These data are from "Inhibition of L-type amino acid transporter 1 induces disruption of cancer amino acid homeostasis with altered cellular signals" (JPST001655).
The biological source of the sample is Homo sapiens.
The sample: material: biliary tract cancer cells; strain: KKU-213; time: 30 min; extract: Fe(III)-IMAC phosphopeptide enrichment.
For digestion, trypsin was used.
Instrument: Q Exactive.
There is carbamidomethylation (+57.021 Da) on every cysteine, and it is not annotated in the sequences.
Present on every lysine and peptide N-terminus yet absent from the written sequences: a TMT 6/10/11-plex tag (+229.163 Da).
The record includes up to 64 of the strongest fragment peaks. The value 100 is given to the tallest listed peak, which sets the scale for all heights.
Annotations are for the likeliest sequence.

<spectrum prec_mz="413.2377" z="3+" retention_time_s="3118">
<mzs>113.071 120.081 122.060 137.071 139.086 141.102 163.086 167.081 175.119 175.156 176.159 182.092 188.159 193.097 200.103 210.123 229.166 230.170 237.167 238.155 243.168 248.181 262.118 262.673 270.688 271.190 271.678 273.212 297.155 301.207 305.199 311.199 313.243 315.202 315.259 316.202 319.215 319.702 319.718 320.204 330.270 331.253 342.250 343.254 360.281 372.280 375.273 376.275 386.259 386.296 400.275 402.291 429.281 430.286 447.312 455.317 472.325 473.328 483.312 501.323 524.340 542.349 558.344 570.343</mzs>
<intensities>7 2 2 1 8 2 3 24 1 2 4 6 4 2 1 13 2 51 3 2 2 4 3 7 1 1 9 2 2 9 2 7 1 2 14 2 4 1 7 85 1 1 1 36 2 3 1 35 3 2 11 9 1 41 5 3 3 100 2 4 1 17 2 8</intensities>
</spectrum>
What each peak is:
230.170  whole tag
237.167  y2++
315.259  a1
320.204  y4-H3PO4++
343.254  b1
376.275  y1
402.291  a2
430.286  b2
455.317  y2-H2O
473.328  y2
483.312  b3-H2O
501.323  b3
570.343  b4-H3PO4
Best candidate: LSAS[Phospho]PPK
Posterior probability: 0.95
Lower-ranked matches: LSAPS[Phospho]PK 0.05
Precursor mass error: +2.2 ppm | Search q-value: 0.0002 | Measured neutral mass: 1236.691 Da